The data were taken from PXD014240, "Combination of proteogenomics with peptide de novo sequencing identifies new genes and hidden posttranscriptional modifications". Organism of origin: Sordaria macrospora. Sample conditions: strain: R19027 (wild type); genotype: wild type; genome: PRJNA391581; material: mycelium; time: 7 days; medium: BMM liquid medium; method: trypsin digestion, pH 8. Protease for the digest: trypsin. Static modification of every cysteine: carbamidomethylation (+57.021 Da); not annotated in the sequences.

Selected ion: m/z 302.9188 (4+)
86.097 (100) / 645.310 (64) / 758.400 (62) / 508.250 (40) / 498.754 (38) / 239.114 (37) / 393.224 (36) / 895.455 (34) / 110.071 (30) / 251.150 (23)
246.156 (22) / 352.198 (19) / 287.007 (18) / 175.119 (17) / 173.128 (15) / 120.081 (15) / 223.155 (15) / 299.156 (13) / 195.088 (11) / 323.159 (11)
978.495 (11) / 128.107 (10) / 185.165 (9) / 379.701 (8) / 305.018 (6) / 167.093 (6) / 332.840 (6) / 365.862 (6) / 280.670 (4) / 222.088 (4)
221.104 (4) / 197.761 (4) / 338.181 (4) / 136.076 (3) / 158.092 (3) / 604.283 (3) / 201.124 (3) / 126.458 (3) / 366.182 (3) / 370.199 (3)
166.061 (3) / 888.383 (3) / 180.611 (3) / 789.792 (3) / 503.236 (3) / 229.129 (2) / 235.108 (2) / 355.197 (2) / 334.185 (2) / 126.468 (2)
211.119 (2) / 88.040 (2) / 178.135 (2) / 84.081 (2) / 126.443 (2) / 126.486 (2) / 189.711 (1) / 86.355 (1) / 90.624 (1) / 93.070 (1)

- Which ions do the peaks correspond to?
  y1 +R (175.119) | y2 +A (246.156) | y3 +F (393.224) | y4 +D (508.250) | y5 +H (645.310) | y5++ (323.159) | y6 +L (758.400) | y6++ (379.701) | y7 +H (895.455) | y7+++ (299.156) | y8++ +T (498.754) | y8+++ (332.840) | y9+++ +V (365.862) | y1-NH3 (158.092) | y2-NH3 (229.129) | y8-H2O (978.495) | a2 (185.165) | VT-CO internal (173.128) | VT internal (201.124) | TH-CO internal (211.119) | TH-H2O internal (221.104) | HL-CO internal (223.155) | TH internal (239.114) | HL internal (251.150) | THL-H2O internal (334.185) | VTH internal (338.181) | THL internal (352.198) | HLHD internal (503.236) | immonium L/I (86.097) | immonium D (88.040) | immonium H (110.071) | immonium F (120.081)

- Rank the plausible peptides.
  1. LVTHLHDFAR, 99%